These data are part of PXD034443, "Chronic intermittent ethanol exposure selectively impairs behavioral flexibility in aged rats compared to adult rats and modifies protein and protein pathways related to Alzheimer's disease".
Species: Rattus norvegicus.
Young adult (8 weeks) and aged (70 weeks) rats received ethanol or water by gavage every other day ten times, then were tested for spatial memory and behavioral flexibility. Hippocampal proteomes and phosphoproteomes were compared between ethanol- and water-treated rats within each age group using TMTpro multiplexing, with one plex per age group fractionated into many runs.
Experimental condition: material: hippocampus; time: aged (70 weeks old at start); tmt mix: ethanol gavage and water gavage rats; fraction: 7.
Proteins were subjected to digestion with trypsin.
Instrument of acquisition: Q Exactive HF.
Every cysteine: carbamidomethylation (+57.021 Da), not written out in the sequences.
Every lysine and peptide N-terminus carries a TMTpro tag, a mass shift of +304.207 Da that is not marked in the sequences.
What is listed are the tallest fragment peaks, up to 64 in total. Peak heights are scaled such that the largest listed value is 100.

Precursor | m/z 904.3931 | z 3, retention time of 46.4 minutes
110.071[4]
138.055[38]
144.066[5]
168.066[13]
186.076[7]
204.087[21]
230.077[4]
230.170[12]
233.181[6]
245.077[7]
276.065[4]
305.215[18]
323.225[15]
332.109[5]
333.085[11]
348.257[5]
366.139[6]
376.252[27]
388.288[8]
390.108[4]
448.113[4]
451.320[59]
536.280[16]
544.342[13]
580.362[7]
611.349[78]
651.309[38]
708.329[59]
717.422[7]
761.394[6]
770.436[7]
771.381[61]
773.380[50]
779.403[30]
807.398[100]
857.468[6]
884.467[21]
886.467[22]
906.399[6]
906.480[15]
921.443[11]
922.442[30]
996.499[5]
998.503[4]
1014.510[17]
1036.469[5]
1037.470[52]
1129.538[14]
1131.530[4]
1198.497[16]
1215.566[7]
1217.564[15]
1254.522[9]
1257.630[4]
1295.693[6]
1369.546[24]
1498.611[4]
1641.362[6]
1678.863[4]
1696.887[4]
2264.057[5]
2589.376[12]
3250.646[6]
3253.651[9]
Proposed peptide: ACDGVNDCGDQSDELCCK
Conf.: 99%
Modifications: only the fixed ones | Molecular formula: C93[13C]14H173N27[15N]4O42S4 | Theoretical neutral mass: 2710.1588 Da | Intensity explained: 52% | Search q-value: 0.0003 | Source protein: Complement factor I (Cfi, Q9WUW3) | Position in protein: 245-262 | Species: Rattus norvegicus
Peak labels: 230.077 internal-ND, 245.077 internal-DE, 276.065 internal-CD, 305.215 intact tag, 332.109 internal-SDE, 333.085 internal-CDG, 348.257 a1, 376.252 b1, 390.108 internal-NDC, 448.113 internal-DCGD, 451.320 y1, 536.280 b2, 611.349 y2, 651.309 b3, 708.329 b4, 771.381 y3, 779.403 a5, 807.398 b5, 884.467 y4, 921.443 b6, 1036.469 b7, 1215.566 y7